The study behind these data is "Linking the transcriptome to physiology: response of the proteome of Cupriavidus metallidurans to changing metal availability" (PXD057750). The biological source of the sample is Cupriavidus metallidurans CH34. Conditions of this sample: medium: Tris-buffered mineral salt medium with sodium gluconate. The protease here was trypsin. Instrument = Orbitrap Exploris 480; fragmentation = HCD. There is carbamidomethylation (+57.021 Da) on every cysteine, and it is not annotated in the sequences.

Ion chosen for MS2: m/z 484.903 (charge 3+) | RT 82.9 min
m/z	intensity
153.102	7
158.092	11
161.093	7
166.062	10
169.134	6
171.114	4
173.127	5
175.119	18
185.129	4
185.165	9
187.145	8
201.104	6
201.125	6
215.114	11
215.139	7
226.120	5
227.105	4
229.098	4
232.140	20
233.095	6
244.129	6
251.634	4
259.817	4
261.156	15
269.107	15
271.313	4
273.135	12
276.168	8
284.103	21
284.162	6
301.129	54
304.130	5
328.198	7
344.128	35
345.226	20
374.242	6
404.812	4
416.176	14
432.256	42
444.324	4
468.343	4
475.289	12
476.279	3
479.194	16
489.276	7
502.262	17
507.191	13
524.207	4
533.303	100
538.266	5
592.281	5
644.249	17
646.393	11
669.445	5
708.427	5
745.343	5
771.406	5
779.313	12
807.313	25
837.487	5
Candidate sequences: {"YHPMDYITSLGR": "firm"}
Formula: C65H97N17O19S
Measured neutral mass: 1451.687 Da
Stretches of unproven order: Y1-H2, P3-D5
Peak labels: y1-NH3+ 158.092; internal-LG 171.114; internal-SL-CO 173.127; y1+ 175.119; internal-IT-CO 187.145; internal-PM-CO 201.104; internal-SL 201.125; y2-NH3+ 215.114; internal-IT 215.139; internal-PM 229.098; y2+ 232.140; a2+ 273.135; b2+ 301.129; y3-NH3+ 328.198; internal-PMD 344.128; y3+ 345.226; y4+ 432.256; internal-PMDY 507.191; y5+ 533.303; b5+ 644.249; y6+ 646.393; a6+ 779.313; b6+ 807.313